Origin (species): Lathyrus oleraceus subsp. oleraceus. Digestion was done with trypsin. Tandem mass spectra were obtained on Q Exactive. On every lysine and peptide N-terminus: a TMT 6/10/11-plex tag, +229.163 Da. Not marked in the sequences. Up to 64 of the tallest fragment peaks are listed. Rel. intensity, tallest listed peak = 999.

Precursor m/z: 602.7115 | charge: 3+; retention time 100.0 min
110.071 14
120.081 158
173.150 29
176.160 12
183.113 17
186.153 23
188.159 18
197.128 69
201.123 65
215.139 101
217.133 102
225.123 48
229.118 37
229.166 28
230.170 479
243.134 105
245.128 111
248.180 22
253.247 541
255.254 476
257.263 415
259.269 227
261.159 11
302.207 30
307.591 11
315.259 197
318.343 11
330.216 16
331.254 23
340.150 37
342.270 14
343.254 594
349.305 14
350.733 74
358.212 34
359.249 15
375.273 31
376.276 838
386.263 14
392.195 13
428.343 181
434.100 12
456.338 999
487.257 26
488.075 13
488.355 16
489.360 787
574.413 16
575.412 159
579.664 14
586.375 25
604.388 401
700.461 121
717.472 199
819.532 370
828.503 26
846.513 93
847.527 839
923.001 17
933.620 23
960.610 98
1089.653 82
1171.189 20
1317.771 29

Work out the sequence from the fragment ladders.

From precursor m/z 602.7115 and charge 3+, the neutral mass comes to 1805.113 Da.

y ions read from the C-terminal end; the starting point is water plus a proton (19.018):
y1 376.276: +357.258 = K(+229.16)
y2 489.360: +113.084 = L/I
y3 604.388: +115.028 = D
y4 717.472: +113.084 = L/I
y5 846.513: +129.041 = E
End of the y ladder to MH+: 959.61 = an open gap

b series | from N-terminus | start H+ (1.007):
b1 343.254: +342.247 = L/I with the terminal +229.16
b2 456.338: +113.084 = L/I
b4 700.461: +244.123 = a gap that could be F + P, or L/I + M
b5 847.527: +147.066 = F
b6 960.610: +113.083 = L/I
b7 1089.653: +129.043 = E
b9 1317.771: +228.118 = a gap that could be D + L/I, or E + V
Last b -> MH+ - H2O (whole peptide): 470.34 = a gap that could be K(+229.16) + L/I

So far the sequence reads LL(244.123 Da)FLELDLK, with masses in place of the unread parts. I and L are not distinguished.

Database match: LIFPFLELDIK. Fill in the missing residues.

FP accounts for the 244.123 gap (calc. 244.121).
The peptide's calculated mass is 1805.111 Da.

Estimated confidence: 99%
Assigned peaks:
* 376.28 = y_1
* 489.36 = y_2
* 604.39 = y_3
* 717.47 = y_4
* 846.51 = y_5
* 343.25 = b_1
* 456.34 = b_2
* 700.46 = b_4
* 847.53 = b_5
* 960.61 = b_6
* 1089.65 = b_7
* 1317.77 = b_9
* 359.25 = y_1-NH3
* 586.38 = y_3-H2O
* 828.50 = y_5-H2O
* 315.26 = a_1
* 428.34 = a_2
* 575.41 = a_3
* 819.53 = a_5
* 201.12 = internal-LD-CO
* 215.14 = internal-LE-CO
* 217.13 = internal-FP-CO
* 225.12 = internal-LE-H2O
* 229.12 = internal-LD
* 243.13 = internal-LE
* 245.13 = internal-FP
* 261.16 = internal-IF
* 358.21 = internal-IFP
* 392.20 = internal-FPF
* 487.26 = internal-PFLE
* 120.08 = imm(F)
* 230.17 = whole tag